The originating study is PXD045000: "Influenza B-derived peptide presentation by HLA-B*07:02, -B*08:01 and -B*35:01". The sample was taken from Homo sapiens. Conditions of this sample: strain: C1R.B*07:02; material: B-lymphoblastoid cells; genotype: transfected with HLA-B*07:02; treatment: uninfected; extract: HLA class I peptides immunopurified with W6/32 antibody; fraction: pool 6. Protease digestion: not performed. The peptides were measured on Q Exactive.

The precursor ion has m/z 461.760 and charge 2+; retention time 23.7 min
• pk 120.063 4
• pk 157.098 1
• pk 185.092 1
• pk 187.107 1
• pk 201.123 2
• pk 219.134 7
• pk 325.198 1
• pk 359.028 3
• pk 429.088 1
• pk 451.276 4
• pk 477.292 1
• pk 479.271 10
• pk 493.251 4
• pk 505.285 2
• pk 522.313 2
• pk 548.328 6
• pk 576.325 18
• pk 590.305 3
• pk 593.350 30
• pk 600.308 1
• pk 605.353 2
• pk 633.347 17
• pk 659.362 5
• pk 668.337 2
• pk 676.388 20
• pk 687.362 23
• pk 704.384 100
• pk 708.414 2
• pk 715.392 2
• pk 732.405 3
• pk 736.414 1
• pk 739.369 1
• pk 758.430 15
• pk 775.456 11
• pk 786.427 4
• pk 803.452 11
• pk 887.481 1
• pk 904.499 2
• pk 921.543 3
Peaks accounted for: {"y1": 120.063, "y2": 219.134, "b3": 325.198, "b5": 479.271, "b6": 576.325, "b7": 704.384, "b8": 803.452, "y2-H2O": 201.123, "y7-H2O": 736.414, "b7-NH3": 687.362, "b8-NH3": 786.427, "a5": 451.276, "a6": 548.328, "a7": 676.388, "a8": 775.456, "int PRGPP": 505.285, "int PRGPPQ": 633.347}
Shortlist:
1. APRGPPQVT 99%
Modifications: none; Calculated mass: 921.5032 Da; Explained intensity: 73%; Backbone bonds with an ion: 5 of 8; Protein match: Exocyst complex component 8 (EXOC8, Q8IYI6); Neutral mass: 921.505 Da